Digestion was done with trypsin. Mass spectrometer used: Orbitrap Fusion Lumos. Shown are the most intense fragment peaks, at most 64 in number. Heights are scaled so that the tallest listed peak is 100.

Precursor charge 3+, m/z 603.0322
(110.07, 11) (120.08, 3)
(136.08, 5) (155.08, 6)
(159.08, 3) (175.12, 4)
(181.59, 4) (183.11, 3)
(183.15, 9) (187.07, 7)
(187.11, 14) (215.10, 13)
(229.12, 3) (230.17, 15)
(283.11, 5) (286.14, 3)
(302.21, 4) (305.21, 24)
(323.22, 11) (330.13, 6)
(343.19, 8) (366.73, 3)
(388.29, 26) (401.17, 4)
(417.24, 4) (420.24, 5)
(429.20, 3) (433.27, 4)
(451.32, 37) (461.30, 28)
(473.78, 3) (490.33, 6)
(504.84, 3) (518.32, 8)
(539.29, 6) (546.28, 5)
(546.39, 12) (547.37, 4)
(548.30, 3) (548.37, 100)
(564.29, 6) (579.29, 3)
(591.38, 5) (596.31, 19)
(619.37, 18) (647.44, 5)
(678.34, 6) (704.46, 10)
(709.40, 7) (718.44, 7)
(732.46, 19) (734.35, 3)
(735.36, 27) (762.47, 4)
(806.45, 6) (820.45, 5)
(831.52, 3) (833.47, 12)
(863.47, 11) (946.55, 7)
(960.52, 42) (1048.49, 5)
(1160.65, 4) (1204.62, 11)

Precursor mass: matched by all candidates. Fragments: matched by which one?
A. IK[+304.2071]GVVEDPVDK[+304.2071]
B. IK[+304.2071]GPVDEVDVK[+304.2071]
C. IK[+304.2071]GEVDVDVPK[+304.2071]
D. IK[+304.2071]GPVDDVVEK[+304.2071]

C fits best. How many b and y ions does each candidate match? 4 for A, 3 for B, 12 for C and 3 for D.

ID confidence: high
Fragment annotation:
  451.32 y1
  548.37 y2
  647.44 y3
  762.47 y4
  546.39 b2
  302.21 b3 2+
  732.46 b4
  366.73 b4 2+
  831.52 b5
  946.55 b6
  473.78 b6 2+
  1160.65 b8
  704.46 a4
  286.14 int. GEV
  330.13 int. DVD
  401.17 int. GEVD
  429.20 int. VDVD
  619.37 int. K[+304.2071]GE
  718.44 int. K[+304.2071]GEV
  305.21 whole tag